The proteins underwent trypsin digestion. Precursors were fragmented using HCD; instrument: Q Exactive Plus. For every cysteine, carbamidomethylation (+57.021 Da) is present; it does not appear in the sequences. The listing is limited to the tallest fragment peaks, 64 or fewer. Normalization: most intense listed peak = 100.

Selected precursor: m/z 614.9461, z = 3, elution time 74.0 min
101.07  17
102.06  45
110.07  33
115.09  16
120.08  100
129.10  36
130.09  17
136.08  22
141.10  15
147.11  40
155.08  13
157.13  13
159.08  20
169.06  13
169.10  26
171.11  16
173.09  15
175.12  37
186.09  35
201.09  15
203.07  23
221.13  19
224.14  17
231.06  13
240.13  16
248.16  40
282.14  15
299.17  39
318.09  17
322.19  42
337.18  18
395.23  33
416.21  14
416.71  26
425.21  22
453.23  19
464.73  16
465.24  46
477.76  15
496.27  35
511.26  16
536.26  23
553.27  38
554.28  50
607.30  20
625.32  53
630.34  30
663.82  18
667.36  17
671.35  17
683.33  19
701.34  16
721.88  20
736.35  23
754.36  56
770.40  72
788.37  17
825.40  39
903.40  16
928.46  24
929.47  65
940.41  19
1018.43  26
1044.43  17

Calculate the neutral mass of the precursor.
Subtract 1.00728 from the m/z and multiply the result by 3: 1841.816 Da.

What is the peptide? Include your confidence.
ALHMTFSDDAEETFTK
Confidence: very high
Also possible: none found

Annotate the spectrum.
102.06 -> imm(E) | 110.07 -> imm(H) | 120.08 -> imm(F) | 129.10 -> y1-H2O | 130.09 -> y1-NH3 | 147.11 -> y1 | 157.13 -> a2 | 173.09 -> internal AE-CO | 201.09 -> internal AE | 203.07 -> internal SD | 231.06 -> internal DD | 248.16 -> y2 | 318.09 -> internal SDD | 322.19 -> b3 | 395.23 -> y3 | 453.23 -> b4 | 496.27 -> y4 | 536.26 -> b5-H2O | 554.28 -> b5 | 607.30 -> y5-H2O | 625.32 -> y5 | 683.33 -> b6-H2O | 701.34 -> b6 | 736.35 -> y6-H2O | 754.36 -> y6 | 788.37 -> b7 | 825.40 -> y7 | 903.40 -> b8 | 940.41 -> y8 | 1018.43 -> b9